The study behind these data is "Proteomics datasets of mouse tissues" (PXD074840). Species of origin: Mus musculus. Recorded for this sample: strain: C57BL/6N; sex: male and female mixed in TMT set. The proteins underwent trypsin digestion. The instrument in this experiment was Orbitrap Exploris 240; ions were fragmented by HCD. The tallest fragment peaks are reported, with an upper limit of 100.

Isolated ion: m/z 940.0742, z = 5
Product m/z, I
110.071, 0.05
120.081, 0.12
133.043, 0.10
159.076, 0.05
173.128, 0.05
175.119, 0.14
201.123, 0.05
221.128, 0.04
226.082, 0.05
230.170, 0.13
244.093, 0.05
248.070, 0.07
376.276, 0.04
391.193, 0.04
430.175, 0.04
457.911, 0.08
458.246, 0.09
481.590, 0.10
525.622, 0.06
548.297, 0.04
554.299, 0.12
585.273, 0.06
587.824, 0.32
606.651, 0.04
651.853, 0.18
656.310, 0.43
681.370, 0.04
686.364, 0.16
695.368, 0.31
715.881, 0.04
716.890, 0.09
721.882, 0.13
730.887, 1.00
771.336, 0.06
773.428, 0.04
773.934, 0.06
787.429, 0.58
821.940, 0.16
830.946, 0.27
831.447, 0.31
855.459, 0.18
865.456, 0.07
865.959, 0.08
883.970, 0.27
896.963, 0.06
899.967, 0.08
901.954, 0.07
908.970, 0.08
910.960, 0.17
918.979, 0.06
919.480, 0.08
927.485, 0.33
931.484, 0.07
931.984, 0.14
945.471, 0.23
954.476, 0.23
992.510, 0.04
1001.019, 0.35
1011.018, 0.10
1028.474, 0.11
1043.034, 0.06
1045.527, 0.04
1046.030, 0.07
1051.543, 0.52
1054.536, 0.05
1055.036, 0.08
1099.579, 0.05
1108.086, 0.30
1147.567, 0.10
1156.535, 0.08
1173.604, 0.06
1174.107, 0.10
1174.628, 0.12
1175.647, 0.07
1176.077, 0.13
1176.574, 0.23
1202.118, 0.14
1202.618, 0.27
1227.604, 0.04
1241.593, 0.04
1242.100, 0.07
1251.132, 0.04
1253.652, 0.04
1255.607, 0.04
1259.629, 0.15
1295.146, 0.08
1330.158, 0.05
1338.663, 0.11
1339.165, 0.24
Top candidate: [TMT6plex]-YRLPSNVDQSALSC[Carbamidomethyl]SLSADGMLTFSGPK[TMT6plex]VQSGLDAGHSER
Confidence: firm, 99%
Modifications: a TMT 6/10/11-plex tag on the N-terminus, carbamidomethylation on C14 and a TMT 6/10/11-plex tag on K28; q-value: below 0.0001; Measured neutral mass: 4695.335 Da; Order not shown by the fragments: Y1-D8, P27-K28, S31-L33, G36-H37, S38-E39
Ion assignments: imm. H at 110.071, imm. F at 120.081, imm. C(cam) at 133.043, SA internal at 159.076, LS-CO internal at 173.128, y1 at 175.119, LS internal at 201.123, cleaved tag at 230.170, DQ internal at 244.093, SC[Carbamidomethyl] internal at 248.070, y3 at 391.193, y5 at 585.273, b8++ at 587.824, b9++ at 651.853, y6 at 656.310, b10-H2O++ at 686.364, b10++ at 695.368, b11-H2O++ at 721.882, b11++ at 730.887, y7 at 771.336, b12++ at 787.429, b13-H2O++ at 821.940, b13++ at 830.946, b13++ 13C at 831.447, y14++ at 855.459, y15++ at 883.970, b14-H2O++ at 901.954, b14++ at 910.960, y16-NH3++ at 918.979, y16-NH3++ 13C at 919.480, y16++ at 927.485, b15-H2O++ at 945.471, b15++ at 954.476, y17-NH3++ at 992.510, y17++ at 1001.019, b16++ at 1011.018, y10 at 1028.474, y18-NH3++ at 1043.034, b17-H2O++ at 1045.527, b17-NH3++ at 1046.030, y18++ at 1051.543, b17++ at 1054.536, b17++ 13C at 1055.036, y19-NH3++ at 1099.579, y19++ at 1108.086, b19++ at 1147.567, y11 at 1156.535, y20++ at 1173.604, y20++ 13C at 1174.107, b20++ at 1176.077, b20++ 13C at 1176.574, y21++ at 1202.118, y21++ 13C at 1202.618, b21++ at 1241.593, b21++ 13C at 1242.100, y12 at 1255.607, y22++ at 1259.629, y23++ at 1295.146, y24-NH3++ at 1330.158, y24++ at 1338.663, y24++ 13C at 1339.165